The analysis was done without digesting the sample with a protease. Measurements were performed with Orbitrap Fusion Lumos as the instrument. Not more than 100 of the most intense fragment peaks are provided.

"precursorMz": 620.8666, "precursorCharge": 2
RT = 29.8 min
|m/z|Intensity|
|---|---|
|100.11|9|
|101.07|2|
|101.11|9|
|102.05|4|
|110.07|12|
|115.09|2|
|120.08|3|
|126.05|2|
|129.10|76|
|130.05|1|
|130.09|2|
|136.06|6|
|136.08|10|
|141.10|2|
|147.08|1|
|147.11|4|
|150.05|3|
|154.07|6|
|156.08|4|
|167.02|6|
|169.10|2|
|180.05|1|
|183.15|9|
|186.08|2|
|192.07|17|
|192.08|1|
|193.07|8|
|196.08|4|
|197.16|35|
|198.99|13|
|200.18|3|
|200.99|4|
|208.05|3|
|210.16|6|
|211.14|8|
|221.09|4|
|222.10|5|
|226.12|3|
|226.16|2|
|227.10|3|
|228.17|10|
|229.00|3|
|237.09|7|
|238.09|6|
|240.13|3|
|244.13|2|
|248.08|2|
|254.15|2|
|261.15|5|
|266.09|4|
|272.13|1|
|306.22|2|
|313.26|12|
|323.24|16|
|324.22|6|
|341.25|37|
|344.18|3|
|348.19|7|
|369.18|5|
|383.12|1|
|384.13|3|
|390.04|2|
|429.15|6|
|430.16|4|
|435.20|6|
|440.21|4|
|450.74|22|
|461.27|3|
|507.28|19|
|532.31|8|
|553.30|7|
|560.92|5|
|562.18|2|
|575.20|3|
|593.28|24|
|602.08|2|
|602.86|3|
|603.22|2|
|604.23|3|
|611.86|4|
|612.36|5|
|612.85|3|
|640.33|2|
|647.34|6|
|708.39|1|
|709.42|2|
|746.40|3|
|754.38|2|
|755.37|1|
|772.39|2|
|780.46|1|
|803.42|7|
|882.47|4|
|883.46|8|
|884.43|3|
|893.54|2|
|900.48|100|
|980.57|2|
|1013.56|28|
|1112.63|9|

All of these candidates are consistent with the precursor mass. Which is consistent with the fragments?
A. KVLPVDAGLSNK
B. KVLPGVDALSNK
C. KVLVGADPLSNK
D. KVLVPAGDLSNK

It's B: KVLPGVDALSNK.

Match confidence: secure, 99%
Peak identities:
* 101.11 = a1
* 129.10 = y1-H2O
* 130.09 = y1-NH3
* 147.11 = y1
* 200.18 = a2
* 210.16 = b2-H2O
* 211.14 = b2-NH3
* 228.17 = b2
* 244.13 = y2-NH3
* 254.15 = PGV internal
* 261.15 = y2
* 313.26 = a3
* 323.24 = b3-H2O
* 324.22 = b3-NH3
* 341.25 = b3
* 348.19 = y3
* 369.18 = PGVD internal
* 440.21 = PGVDA internal
* 450.74 = y9++
* 461.27 = y4
* 507.28 = y10++
* 532.31 = y5
* 553.30 = PGVDAL internal
* 611.86 = prec-H2O++
* 612.36 = prec-H2O++ isotope
* 647.34 = y6
* 709.42 = b7
* 746.40 = y7
* 780.46 = b8
* 803.42 = y8
* 882.47 = y9-H2O
* 883.46 = y9-NH3
* 893.54 = b9
* 900.48 = y9
* 980.57 = b10
* 1013.56 = y10
* 1112.63 = y11